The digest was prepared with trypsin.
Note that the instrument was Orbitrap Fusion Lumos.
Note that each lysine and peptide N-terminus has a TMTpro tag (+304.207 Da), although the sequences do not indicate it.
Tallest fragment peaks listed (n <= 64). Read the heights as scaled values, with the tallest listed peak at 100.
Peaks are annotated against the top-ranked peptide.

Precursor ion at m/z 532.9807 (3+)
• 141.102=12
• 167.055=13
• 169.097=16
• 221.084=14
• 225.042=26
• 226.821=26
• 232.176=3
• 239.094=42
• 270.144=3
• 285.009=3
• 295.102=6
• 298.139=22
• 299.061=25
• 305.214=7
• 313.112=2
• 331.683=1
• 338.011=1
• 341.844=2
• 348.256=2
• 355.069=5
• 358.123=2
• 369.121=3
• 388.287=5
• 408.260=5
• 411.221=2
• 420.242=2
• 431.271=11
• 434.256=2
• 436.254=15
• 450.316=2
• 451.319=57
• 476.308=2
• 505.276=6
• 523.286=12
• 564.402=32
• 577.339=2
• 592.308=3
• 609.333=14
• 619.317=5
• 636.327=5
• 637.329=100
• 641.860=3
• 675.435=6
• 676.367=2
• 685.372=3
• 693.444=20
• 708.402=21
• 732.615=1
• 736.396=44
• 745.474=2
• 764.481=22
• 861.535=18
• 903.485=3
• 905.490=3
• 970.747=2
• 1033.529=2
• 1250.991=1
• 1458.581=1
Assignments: 141.10 PA-CO internal, 169.10 PA internal, 298.14 PAE internal, 305.21 intact tag, 408.26 a1, 411.22 PAEL internal, 431.27 y5^2, 436.25 b1, 451.32 y1, 505.28 b2-H2O, 523.29 b2, 564.40 y2, 609.33 a3, 619.32 b3-H2O, 637.33 b3, 675.44 y3-H2O, 693.44 y3, 708.40 a4, 736.40 b4, 764.48 y4, 861.54 y5, 1033.53 b7
First choice: MSNVPAELK, probability 0.99
PTMs: only the fixed ones
Molecular formula: C58[13C]14H123N13[15N]4O20S
Calculated monoisotopic mass: 1595.9202 Da
Precursor mass error: +0.0 ppm
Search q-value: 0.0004
Residues the ladder does not order: none